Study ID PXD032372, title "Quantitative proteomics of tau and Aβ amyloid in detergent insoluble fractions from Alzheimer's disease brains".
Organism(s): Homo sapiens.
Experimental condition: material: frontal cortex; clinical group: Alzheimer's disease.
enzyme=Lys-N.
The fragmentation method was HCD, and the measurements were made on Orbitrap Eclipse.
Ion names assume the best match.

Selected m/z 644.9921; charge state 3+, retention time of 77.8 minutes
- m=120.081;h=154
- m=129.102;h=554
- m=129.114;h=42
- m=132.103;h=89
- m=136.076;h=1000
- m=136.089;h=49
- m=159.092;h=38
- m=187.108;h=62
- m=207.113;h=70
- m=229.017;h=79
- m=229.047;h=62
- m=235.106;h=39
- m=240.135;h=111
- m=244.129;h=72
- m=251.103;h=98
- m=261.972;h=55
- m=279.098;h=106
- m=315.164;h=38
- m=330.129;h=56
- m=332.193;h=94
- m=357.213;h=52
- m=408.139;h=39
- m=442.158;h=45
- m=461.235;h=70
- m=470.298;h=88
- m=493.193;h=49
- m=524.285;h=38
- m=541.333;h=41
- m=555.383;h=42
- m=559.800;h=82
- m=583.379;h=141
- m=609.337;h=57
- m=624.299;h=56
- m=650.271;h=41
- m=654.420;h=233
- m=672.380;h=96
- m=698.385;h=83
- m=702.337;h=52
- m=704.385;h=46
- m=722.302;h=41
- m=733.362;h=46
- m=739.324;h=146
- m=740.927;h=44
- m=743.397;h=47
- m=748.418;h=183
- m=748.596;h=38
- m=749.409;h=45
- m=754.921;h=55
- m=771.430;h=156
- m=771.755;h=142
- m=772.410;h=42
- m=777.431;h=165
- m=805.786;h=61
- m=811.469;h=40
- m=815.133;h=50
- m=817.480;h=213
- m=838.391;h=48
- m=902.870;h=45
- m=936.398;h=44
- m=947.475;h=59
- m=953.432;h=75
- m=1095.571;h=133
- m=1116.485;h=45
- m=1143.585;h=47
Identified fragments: 136.076: imm. Y, 207.113: internal-AY-CO, 235.106: internal-AY, 244.129: b2, 251.103: internal-YD-CO, 279.098: internal-YD, 315.164: y3-NH3, 330.129: internal-DVD, 332.193: y3, 357.213: b3, 408.139: internal-DYE, 442.158: internal-YYD, 461.235: y4, 470.298: b4, 493.193: internal-YDVD, 555.383: a5, 583.379: b5, 624.299: y5, 654.420: b6, 722.302: y6-NH3, 739.324: y6, 817.480: b7, 838.391: y7, 936.398: y8-NH3, 1095.571: b9, 1116.485: y9
Putative IDs:
  KDLLIAYYDVDYEKNA (0.99)
Calculated mass: 1931.9517 Da; Precursor mass error: +1.5 ppm; Matched intensity: 49%; Bonds covered: 11 of 15; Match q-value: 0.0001; Protein: Protein disulfide-isomerase A3 (PDIA3, P30101); Location: 258-273; Taxon: Homo sapiens; Precursor neutral mass: 1931.954 Da